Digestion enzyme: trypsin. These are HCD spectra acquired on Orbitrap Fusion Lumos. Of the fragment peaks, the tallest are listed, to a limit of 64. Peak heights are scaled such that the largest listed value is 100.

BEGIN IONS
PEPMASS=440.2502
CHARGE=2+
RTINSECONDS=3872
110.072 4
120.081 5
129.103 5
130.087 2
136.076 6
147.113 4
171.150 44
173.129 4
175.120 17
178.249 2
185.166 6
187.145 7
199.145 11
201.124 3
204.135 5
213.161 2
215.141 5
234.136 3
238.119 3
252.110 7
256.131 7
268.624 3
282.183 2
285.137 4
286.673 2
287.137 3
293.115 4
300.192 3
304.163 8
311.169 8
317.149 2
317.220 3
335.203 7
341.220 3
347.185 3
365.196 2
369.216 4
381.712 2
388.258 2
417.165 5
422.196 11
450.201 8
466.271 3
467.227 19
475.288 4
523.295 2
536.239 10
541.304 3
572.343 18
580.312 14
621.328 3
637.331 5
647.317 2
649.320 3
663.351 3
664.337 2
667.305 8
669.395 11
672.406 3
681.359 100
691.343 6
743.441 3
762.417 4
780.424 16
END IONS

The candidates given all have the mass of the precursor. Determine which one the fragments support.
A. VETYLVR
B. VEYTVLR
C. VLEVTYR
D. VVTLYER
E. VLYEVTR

D - VVTLYER.

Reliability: confident
What each peak is: 136.076 is Imm-Y, 171.150 is a2, 173.129 is int VT-CO, 175.120 is y1, 187.145 is int TL-CO, 199.145 is b2, 201.124 is int VT, 215.141 is int TL, 282.183 is b3-H2O, 287.137 is y2-NH3, 293.115 is int YE, 300.192 is b3, 304.163 is y2, 381.712 is y6-H2O++, 450.201 is y3-NH3, 467.227 is y3, 580.312 is y4, 663.351 is y5-H2O, 664.337 is y5-NH3, 681.359 is y5, 762.417 is y6-H2O, 780.424 is y6
Looks chimeric with: FHHNIPPSALGK (3+, m/z 439.91): 147.113 is y1, 204.135 is y2, 285.137 is b2, 317.220 is y3, 388.258 is y4, 422.196 is b3, 475.288 is y5, 536.239 is b4, 572.343 is y6, 649.320 is b5, 669.395 is y7